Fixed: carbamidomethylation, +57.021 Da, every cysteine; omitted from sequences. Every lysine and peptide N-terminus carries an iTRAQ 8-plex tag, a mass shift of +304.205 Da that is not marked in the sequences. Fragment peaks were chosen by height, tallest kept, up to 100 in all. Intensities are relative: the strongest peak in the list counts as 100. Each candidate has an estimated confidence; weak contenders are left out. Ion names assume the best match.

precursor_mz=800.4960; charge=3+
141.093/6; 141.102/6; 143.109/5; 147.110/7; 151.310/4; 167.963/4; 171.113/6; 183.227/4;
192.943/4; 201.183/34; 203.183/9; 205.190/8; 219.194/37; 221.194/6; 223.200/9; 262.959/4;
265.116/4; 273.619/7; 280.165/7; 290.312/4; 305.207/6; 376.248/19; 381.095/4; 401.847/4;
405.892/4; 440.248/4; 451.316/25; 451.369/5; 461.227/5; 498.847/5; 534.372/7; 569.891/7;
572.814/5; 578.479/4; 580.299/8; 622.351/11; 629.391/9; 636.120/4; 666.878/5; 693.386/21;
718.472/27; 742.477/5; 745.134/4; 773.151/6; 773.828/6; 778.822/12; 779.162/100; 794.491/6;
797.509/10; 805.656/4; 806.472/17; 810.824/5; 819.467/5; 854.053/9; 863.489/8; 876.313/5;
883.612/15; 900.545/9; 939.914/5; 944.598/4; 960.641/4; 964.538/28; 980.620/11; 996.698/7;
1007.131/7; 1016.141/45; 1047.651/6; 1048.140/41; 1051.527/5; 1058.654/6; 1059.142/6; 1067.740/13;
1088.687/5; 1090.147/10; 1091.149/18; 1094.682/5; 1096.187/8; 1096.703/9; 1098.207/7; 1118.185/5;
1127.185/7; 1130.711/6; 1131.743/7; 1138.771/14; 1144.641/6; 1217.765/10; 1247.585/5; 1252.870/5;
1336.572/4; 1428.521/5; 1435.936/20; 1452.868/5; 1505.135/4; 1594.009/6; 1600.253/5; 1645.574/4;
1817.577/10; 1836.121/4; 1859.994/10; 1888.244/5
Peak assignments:
- 779.162: precursor-CH4SO+++
- 964.538: b7
- 718.472: y8++
- 451.316: y1
- 693.386: b4
- 1435.936: y8
- 376.248: b1
- 806.472: b5
- 883.612: y2
- 1138.771: y5
- 1067.740: y4
- 797.509: y10++
- 854.053: y11++
- 629.391: b4-CH4SO
- 900.545: b7-CH4SO
- 580.299: b3
- 863.489: b6
- 996.698: y3
- 569.891: y5++
- 534.372: y4++
- 794.491: precursor-H2O+++
- 305.207: intact tag
- 1144.641: b9-H2O
- 1594.009: y10
- 498.847: y3++
- 742.477: b5-CH4SO
- 1452.868: b13-CH4SO
- 440.248: internal-PTVAA
Top hit: AM[Oxidation]GLLGTPTVAALKK
Certainty: secure, 99%
Other possibilities: none in contention
Modifications: oxidation on M2
Precursor mass error: -3.7 ppm
Bonds covered: 11 of 14
Precursor neutral mass: 2398.466 Da
Residues the ladder does not order: M2-G3, P8-V10

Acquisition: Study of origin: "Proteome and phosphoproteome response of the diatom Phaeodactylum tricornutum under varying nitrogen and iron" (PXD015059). Species: Phaeodactylum tricornutum. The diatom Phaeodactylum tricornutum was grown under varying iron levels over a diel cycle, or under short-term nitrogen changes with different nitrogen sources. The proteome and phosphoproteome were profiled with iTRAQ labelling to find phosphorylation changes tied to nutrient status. Sample details: material: cells; fraction: fraction 3. Which instrument? LTQ Orbitrap Velos.